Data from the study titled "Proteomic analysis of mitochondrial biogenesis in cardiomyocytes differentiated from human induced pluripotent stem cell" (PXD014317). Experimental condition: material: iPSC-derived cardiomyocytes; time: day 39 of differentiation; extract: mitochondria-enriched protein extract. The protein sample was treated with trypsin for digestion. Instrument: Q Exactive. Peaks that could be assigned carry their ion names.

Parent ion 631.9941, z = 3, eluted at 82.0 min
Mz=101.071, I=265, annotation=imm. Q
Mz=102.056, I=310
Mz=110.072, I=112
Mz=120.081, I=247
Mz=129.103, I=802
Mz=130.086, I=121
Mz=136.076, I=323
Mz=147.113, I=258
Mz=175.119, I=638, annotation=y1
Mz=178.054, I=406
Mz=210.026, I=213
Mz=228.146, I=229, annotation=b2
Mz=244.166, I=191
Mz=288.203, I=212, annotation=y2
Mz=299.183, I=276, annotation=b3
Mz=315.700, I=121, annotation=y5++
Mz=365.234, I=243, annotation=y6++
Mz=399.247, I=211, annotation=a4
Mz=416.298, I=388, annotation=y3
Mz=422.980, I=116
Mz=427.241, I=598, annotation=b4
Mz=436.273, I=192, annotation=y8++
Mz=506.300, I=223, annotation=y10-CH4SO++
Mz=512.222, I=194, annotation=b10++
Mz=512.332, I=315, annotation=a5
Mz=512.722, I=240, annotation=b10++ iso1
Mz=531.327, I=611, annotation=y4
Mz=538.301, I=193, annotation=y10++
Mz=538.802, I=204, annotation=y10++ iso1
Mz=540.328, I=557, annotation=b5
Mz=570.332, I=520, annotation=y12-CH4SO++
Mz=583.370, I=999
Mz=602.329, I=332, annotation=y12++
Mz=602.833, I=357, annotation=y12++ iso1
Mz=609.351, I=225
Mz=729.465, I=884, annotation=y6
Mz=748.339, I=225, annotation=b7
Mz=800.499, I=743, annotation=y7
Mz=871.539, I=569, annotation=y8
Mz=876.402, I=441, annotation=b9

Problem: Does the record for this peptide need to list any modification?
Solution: Yes. Reportable: trioxidation on C6 and oxidation on M10.

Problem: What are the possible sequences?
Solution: RAAQLC[+47.9847]GAGM[+15.9949]AAVVDKIR
Probability correct: 90%

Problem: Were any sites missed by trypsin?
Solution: 2 altogether: after R1 and K16.

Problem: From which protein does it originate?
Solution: Hexokinase-1 (HK1, P19367, Homo sapiens), residues 829 to 846 (shared; other genes: 1).

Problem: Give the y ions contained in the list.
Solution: y1, y2, y3, y4, y5, y6, y7, y8, y10 and y12.

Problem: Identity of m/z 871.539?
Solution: You are looking at y8 at m/z 871.539, which corresponds to the last 8 residues (AAVVDKIR), charge 1+.